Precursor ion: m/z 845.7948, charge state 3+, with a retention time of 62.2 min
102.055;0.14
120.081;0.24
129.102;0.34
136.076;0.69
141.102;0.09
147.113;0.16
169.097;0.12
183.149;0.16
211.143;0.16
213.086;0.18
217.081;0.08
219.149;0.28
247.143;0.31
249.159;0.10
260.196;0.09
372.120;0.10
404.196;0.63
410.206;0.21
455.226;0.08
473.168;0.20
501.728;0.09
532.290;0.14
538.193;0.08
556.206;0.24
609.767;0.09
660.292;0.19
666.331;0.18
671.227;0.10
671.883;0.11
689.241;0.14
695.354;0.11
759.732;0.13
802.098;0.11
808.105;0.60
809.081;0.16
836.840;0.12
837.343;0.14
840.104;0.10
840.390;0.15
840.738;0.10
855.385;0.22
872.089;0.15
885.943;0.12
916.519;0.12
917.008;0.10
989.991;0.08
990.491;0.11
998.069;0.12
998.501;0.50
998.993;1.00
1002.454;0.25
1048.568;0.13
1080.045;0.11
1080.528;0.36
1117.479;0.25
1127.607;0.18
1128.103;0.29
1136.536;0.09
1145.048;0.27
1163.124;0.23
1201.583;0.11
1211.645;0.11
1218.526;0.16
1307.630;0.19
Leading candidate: IPAGTTYYLVNPHDHQNLKIIK (highly likely)
Elemental formula: C117H183N31O32; Intensity explained: 26%; Bonds covered: 8 of 21; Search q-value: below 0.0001; Observed mass: 2534.363 Da
Peak identities:
102.055;0.14 (?)
120.081;0.24 (?)
129.102;0.34 (y1-H2O)
136.076;0.69 (immonium Y)
141.102;0.09 (?)
147.113;0.16 (y1)
169.097;0.12 (?)
183.149;0.16 (a2)
211.143;0.16 (b2)
213.086;0.18 (?)
217.081;0.08 (?)
219.149;0.28 (?)
247.143;0.31 (?)
249.159;0.10 (?)
260.196;0.09 (y2)
372.120;0.10 (?)
404.196;0.63 (?)
410.206;0.21 (?)
455.226;0.08 (?)
473.168;0.20 (?)
501.728;0.09 (?)
532.290;0.14 (?)
538.193;0.08 (?)
556.206;0.24 (?)
609.767;0.09 (?)
660.292;0.19 (?)
666.331;0.18 (?)
671.227;0.10 (?)
671.883;0.11 (y11(2+))
689.241;0.14 (?)
695.354;0.11 (?)
759.732;0.13 (?)
802.098;0.11 (?)
808.105;0.60 (y21(3+))
809.081;0.16 (?)
836.840;0.12 (?)
837.343;0.14 (?)
840.104;0.10 (?)
840.390;0.15 (?)
840.738;0.10 (?)
855.385;0.22 (?)
872.089;0.15 (?)
885.943;0.12 (?)
916.519;0.12 (y15(2+))
917.008;0.10 (?)
989.991;0.08 (?)
990.491;0.11 (?)
998.069;0.12 (?)
998.501;0.50 (?)
998.993;1.00 (?)
1002.454;0.25 (?)
1048.568;0.13 (y17(2+))
1080.045;0.11 (?)
1080.528;0.36 (?)
1117.479;0.25 (?)
1127.607;0.18 (y19(2+))
1128.103;0.29 (y19(2+) 13C)
1136.536;0.09 (?)
1145.048;0.27 (?)
1163.124;0.23 (y20(2+))
1201.583;0.11 (?)
1211.645;0.11 (y21(2+))
1218.526;0.16 (?)
1307.630;0.19 (?)

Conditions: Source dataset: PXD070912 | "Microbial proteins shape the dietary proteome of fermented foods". The sample: material: tempeh; extract: SDS lysate, S-Trap tryptic peptides. Cleaved with trypsin. Instrument = Orbitrap Exploris 480; fragmentation = HCD.